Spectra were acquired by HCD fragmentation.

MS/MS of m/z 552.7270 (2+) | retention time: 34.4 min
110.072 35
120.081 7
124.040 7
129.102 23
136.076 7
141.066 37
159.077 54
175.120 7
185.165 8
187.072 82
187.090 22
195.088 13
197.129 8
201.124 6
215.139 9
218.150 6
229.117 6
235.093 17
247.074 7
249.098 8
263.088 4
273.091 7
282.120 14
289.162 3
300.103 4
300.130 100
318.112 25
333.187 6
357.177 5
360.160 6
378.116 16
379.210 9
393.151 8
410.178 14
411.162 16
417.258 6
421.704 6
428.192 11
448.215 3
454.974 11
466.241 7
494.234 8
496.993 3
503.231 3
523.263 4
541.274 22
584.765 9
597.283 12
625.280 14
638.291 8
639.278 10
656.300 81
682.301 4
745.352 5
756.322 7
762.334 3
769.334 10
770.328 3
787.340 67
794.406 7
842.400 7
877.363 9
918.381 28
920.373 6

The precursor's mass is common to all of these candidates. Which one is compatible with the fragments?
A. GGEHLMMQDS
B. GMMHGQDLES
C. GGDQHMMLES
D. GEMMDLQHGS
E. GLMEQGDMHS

The answer is D. Count the b and y ions that match: 3 for A, 1 for B, 1 for C, 8 for D and 0 for E.

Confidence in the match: near certain, 99%
Fragment ions: 300.130 -> y3 | 187.072 -> b2 | 656.300 -> y6 | 787.340 -> y7 | 159.077 -> a2 | 110.072 -> H immonium | 918.381 -> y8 | 318.112 -> b3 | 541.274 -> y5 | 235.093 -> internal MM-CO | 411.162 -> y4-NH3 | 378.116 -> internal MMD | 410.178 -> y4-H2O | 282.120 -> y3-H2O | 195.088 -> internal HG | 428.192 -> y4 | 769.334 -> y7-H2O | 639.278 -> y6-NH3 | 379.210 -> internal LQH | 638.291 -> y6-H2O | 494.234 -> internal DLQH | 247.074 -> internal MD | 201.124 -> internal DL-CO | 229.117 -> internal DL | 360.160 -> internal MDL | 357.177 -> internal DLQ | 300.103 -> b3-H2O | 263.088 -> internal MM | 523.263 -> y5-H2O